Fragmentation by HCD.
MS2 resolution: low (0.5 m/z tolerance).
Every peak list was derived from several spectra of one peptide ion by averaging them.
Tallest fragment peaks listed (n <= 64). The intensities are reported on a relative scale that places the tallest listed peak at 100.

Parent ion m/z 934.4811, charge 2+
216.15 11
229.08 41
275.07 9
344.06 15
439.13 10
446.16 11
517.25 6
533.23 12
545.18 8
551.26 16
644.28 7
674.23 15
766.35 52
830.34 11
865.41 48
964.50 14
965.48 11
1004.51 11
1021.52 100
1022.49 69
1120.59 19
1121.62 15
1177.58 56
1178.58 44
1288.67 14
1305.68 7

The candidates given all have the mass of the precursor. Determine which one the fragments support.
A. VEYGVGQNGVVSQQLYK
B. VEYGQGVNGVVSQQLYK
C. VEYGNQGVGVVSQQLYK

Candidate C, VEYGNQGVGVVSQQLYK. b and y ions matched: 6 for A, 6 for B and 9 for C.

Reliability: near certain
Peak assignments: b2 229.08, y4-H2O 533.23, b5-H2O 545.18, y4 551.26, y12-H2O^2+ 644.28, b6-NH3 674.23, y6 766.35, b8-NH3 830.34, y7 865.41, y8 964.50, y9-NH3 1004.51, y9 1021.52, y9 iso1 1022.49, y10 1120.59, y10 iso1 1121.62, y11 1177.58, y11 iso1 1178.58, y12-NH3 1288.67, y12 1305.68